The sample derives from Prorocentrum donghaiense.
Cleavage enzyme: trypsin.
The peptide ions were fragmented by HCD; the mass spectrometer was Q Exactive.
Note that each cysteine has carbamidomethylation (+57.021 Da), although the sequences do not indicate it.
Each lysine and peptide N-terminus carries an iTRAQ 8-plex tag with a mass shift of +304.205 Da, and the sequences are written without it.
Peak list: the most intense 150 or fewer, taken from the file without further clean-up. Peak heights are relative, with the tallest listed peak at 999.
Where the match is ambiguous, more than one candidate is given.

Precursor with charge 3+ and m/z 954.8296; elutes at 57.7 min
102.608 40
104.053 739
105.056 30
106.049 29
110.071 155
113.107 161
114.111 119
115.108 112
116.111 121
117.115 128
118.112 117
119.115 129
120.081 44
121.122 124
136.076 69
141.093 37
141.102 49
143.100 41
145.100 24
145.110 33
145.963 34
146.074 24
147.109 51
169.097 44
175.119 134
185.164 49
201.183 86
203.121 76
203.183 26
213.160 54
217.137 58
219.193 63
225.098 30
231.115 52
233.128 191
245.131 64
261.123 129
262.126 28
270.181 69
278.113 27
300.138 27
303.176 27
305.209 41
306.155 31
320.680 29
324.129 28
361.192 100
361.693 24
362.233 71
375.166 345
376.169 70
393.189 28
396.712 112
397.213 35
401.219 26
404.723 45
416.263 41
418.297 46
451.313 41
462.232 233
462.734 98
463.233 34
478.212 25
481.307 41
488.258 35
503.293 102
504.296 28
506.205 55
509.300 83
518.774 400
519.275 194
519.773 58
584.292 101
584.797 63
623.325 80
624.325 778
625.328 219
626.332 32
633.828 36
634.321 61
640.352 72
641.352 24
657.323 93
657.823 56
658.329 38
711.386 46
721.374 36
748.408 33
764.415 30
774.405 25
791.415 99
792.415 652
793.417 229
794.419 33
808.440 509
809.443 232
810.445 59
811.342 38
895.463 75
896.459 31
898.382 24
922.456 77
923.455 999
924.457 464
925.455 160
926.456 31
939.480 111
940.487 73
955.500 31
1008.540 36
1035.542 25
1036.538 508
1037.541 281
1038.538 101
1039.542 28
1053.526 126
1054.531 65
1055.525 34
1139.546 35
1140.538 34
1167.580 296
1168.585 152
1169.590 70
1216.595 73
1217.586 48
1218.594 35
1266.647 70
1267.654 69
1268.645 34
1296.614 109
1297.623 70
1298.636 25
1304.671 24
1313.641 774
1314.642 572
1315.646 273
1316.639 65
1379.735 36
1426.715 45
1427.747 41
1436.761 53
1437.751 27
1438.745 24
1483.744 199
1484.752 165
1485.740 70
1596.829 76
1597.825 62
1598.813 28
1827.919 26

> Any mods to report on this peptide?
No, there is none to report.

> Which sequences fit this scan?
GFDPAMIMVLGLPYNMPAHSLQR
P(correct): 0.99
Could also be: n/a

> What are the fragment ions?
immonium M 104.05
immonium M isotope 105.06
immonium H 110.07
reporter ion 113.11
reporter ion 114.11
reporter ion 115.11
reporter ion 116.11
reporter ion 117.12
reporter ion 118.11
reporter ion 119.12
reporter ion 121.12
immonium Y 136.08
int. PA-CO 141.10
int. PA 169.10
y1+ 175.12
int. VL-CO 185.16
int. MV-CO 203.12
int. VL 213.16
int. MI-CO 217.14
int. HS 225.10
int. MV 231.12
int. PY-CO 233.13
int. MI 245.13
int. PY 261.12
int. PY isotope 262.13
int. VLG 270.18
int. YN 278.11
int. PAM 300.14
y2+ 303.18
int. PAH 306.16
y5++ 320.68
b1+ 362.23
int. PYN 375.17
int. MIM 376.17
int. PAHS 393.19
int. MVLG 401.22
y7++ 404.72
y3+ 416.26
a2+ 481.31
y4+ 503.29
y4+ isotope 504.30
int. PYNM 506.21
b2+ 509.30
y5-NH3+ 623.33
b3+ 624.33
b3+ isotope 625.33
b3+ 2nd isotope 626.33
y5+ 640.35
y5+ isotope 641.35
y11++ 657.32
y11++ isotope 657.82
y11++ 2nd isotope 658.33
y6+ 711.39
b4+ 721.37
b5-H2O+ 774.41
y7-NH3+ 791.42
b5+ 792.42
b5+ isotope 793.42
b5+ 2nd isotope 794.42
y7+ 808.44
y7+ isotope 809.44
y7+ 2nd isotope 810.45
a6+ 895.46
a6+ isotope 896.46
y8-NH3+ 922.46
b6+ 923.46
b6+ isotope 924.46
b6+ 2nd isotope 925.46
b6+ 3rd isotope 926.46
y8+ 939.48
y8+ isotope 940.49
a7+ 1008.54
b7+ 1036.54
b7+ isotope 1037.54
b7+ 2nd isotope 1038.54
b7+ 3rd isotope 1039.54
y9+ 1053.53
y9+ isotope 1054.53
y9+ 2nd isotope 1055.53
b8+ 1167.58
b8+ isotope 1168.59
b8+ 2nd isotope 1169.59
y10+ 1216.60
b9+ 1266.65
b9+ isotope 1267.65
y11-NH3+ 1296.61
y11-NH3+ isotope 1297.62
y11-NH3+ 2nd isotope 1298.64
y11+ 1313.64
y11+ isotope 1314.64
y11+ 2nd isotope 1315.65
y11+ 3rd isotope 1316.64
b10+ 1379.74
y12+ 1426.72
b11+ 1436.76
y13+ 1483.74
y13+ isotope 1484.75
y14+ 1596.83
y14+ isotope 1597.83